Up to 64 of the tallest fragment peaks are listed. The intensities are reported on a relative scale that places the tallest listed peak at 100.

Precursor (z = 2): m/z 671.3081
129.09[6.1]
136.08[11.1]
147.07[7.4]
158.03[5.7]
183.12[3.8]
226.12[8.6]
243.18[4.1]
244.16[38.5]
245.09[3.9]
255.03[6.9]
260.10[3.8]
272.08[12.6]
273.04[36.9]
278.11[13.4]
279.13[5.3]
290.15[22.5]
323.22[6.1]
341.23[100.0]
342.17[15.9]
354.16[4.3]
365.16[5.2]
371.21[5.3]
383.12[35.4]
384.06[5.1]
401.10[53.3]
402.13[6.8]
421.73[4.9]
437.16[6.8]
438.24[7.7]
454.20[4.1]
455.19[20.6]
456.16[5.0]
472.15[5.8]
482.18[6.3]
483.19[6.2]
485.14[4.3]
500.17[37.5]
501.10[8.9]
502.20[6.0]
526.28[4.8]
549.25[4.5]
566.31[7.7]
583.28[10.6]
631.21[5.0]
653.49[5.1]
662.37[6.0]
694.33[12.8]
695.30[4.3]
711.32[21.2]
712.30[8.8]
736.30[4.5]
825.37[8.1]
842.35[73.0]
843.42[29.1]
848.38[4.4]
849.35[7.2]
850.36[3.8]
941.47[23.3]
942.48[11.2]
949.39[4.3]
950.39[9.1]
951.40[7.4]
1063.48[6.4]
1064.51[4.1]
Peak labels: 147.07 -> y1+ +K | 244.16 -> y2+ +P | 341.23 -> y3+ +P | 455.19 -> y4+ +N | 583.28 -> y5+ +Q | 711.32 -> y6+ +Q | 842.35 -> y7+ +M | 421.73 -> y7++ | 941.47 -> y8+ +V | 158.03 -> b1+ +(+27.99)-E | 273.04 -> b2+ +D | 401.10 -> b3+ +Q | 500.17 -> b4+ +V | 631.21 -> b5+ +M | 129.09 -> y1-H2O+ | 226.12 -> y2-H2O+ | 323.22 -> y3-H2O+ | 437.16 -> y4-H2O+ | 438.24 -> y4-NH3+ | 566.31 -> y5-NH3+ | 694.33 -> y6-NH3+ | 825.37 -> y7-NH3+ | 255.03 -> b2-H2O+ | 383.12 -> b3-H2O+ | 482.18 -> b4-H2O+ | 472.15 -> a4+ | 662.37 -> prec-H2O++ | 402.13 -> b3+ iso1 | 456.16 -> y4+ iso1 | 501.10 -> b4+ iso1 | 695.30 -> y6-NH3+ iso1 | 712.30 -> y6+ iso1 | 843.42 -> y7+ iso1 | 942.48 -> y8+ iso1
Putative peptide: (+27.99)-EDQVMQQNPPK [0.85]
Modifications: formylation on the N-terminus
Elemental formula: C55H88N16O21S
Mass error: -1.1 ppm
Bond coverage: 10 of 10
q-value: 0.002
Taxon: Homo sapiens
Neutral mass: 1340.602 Da

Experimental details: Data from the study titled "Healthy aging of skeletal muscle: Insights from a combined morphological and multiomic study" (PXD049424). Biological source: Homo sapiens. Sample conditions: material: skeletal muscle biopsy; clinical group: healthy (no neuromuscular disorder); extract: whole tissue protein lysate, tryptic digest. Protease used: trypsin. Instrument and fragmentation method: Orbitrap Fusion Lumos, HCD. Fragment m/z values are accurate only to about 0.5.